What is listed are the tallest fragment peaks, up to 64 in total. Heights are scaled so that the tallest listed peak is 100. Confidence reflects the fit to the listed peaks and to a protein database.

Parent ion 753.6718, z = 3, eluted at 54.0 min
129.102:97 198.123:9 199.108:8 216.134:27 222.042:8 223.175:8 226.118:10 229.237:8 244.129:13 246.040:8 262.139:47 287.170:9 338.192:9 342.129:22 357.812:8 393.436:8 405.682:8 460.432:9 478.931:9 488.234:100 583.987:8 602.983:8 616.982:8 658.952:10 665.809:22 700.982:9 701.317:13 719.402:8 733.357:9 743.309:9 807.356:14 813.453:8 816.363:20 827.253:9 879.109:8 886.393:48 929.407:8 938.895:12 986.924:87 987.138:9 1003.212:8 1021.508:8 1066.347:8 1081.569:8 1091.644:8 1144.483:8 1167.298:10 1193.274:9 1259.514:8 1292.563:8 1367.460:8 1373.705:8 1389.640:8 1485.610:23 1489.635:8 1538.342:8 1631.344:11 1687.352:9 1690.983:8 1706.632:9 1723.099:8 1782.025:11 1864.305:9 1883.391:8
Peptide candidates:
  ASKPEDWDEREEIADPEDK, probability 0.90
Molecular formula: C95H143N25O39; Calculated mass: 2257.9975 Da; Precursor error: -1.7 ppm; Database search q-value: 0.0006; Taxon: Chlamydomonas reinhardtii; Precursor neutral mass: 2257.994 Da; Order not fixed by the main ion series: A1-S2, P4-D6, W7-D8, E9-D15, P16-E17, D18-K19
Assignments: 129.102 y1-H2O, 244.129 y2-H2O, 262.139 y2, 287.170 b3, 342.129 int PED, 488.234 y4, 665.809 y11++, 700.982 y17+++, 701.317 y17+++ iso1, 807.356 y13-H2O++, 816.363 y13++, 886.393 b15++, 929.407 b8, 986.924 y16++

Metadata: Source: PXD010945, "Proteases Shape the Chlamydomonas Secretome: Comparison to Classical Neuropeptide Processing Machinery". Source organism: Chlamydomonas reinhardtii. Experimental condition: material: soluble secretome of mating gametes; extract: SDS-PAGE gel slice, tryptic digest. Proteolysis: trypsin. The instrument in this experiment was Orbitrap Fusion.